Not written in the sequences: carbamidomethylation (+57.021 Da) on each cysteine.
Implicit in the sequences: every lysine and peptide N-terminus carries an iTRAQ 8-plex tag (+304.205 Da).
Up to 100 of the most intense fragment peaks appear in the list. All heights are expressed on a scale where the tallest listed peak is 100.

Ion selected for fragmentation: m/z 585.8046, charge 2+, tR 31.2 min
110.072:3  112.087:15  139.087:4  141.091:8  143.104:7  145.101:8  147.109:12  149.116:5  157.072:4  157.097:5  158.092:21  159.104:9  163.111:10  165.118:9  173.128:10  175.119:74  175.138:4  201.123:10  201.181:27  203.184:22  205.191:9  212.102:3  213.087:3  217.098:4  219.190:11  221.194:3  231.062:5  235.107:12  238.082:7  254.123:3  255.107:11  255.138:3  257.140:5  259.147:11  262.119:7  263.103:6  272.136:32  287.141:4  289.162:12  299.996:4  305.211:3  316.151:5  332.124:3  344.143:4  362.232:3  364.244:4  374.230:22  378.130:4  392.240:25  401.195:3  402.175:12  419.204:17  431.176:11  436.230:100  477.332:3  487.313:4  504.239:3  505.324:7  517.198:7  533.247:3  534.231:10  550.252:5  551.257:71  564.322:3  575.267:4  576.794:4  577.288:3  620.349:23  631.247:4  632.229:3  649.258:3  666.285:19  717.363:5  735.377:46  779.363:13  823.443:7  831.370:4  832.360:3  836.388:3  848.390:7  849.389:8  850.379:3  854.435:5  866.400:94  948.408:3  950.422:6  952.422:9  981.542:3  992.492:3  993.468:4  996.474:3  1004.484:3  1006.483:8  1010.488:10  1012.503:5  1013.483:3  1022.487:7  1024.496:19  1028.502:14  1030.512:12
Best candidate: SLDDFNR
Probability: 0.99
Runners-up: none in contention
PTMs: only the fixed ones
Intensity explained: 48%
Cleavages seen: 6 of 6
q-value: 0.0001
Order not fixed by the main ion series: none
What each peak is:
y3 436.23
y1 175.12
y4 551.26
b4 735.38
y2-NH3 272.14
b1 392.24
b3 620.35
y1-NH3 158.09
y5 666.29
y3-NH3 419.20
imm R-NH3 112.09
y6 779.36
y2 289.16
y4-NH3 534.23
FN internal 262.12
b2 505.32
DD internal 231.06
b4-H2O 717.36
parent-H2O²⁺ 576.79
LDD internal 344.14
b2-H2O 487.31
a1 364.24
tag ion 305.21
a2 477.33
y5-NH3 649.26
y4-H2O 533.25
b6 996.47
parent-NH3²⁺ 577.29

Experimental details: The sample derives from Capra hircus. Recorded for this sample: strain: Anhui white goat; material: ovary; itraq mix: prepubertal and pubertal ovaries. For digestion, trypsin was used. Data were collected on Q Exactive HF.